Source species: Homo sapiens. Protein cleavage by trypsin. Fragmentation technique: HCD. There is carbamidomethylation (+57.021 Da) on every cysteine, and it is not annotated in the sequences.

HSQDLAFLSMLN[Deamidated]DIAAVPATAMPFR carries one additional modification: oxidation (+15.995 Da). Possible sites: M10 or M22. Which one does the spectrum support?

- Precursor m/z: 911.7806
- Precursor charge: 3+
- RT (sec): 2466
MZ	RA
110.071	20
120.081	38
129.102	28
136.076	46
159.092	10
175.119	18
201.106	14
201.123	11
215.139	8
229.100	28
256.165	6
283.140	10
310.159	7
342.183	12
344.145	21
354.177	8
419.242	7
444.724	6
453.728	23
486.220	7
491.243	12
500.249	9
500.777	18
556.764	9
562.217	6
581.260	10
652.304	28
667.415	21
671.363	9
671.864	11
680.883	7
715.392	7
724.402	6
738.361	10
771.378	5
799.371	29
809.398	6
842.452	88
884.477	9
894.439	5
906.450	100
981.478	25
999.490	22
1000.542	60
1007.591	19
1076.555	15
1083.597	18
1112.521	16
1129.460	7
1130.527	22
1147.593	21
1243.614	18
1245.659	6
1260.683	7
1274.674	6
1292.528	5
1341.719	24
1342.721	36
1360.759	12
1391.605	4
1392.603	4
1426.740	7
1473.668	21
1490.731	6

M22 accounts for y8++ at 453.728, y8+ at 906.450 and b10+ at 1130.527, which M10 cannot do. The modification is on M22: HSQDLAFLSMLN[Deamidated]DIAAVPATAM[Oxidation]PFR.

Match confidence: 95%
Annotated peaks: y8+ at 906.450, y8-CH4SO+ at 842.452, imm(F) at 120.081, b7+ at 799.371, b6+ at 652.304, b9-H2O+ at 981.478, y8++ at 453.728, b9+ at 999.490, b10+ at 1130.527, y11+ at 1147.593, b13+ at 1473.668, internal-LN[Deamidated]D at 344.145, imm(H) at 110.071, b11+ at 1243.614, y11-CH4SO+ at 1083.597, y1+ at 175.119, b10-H2O+ at 1112.521, y10+ at 1076.555, b9-H2O++ at 491.243, internal-LS at 201.123, y6+ at 738.361, b10-H2O++ at 556.764, b9++ at 500.249, y14-CH4SO+ at 1426.740, y3+ at 419.242, y12+ at 1260.683, internal-IAA at 256.165, y8-H2O++ at 444.724, y7+ at 809.398, y14+ at 1490.731, a7+ at 771.378, b8-H2O+ at 894.439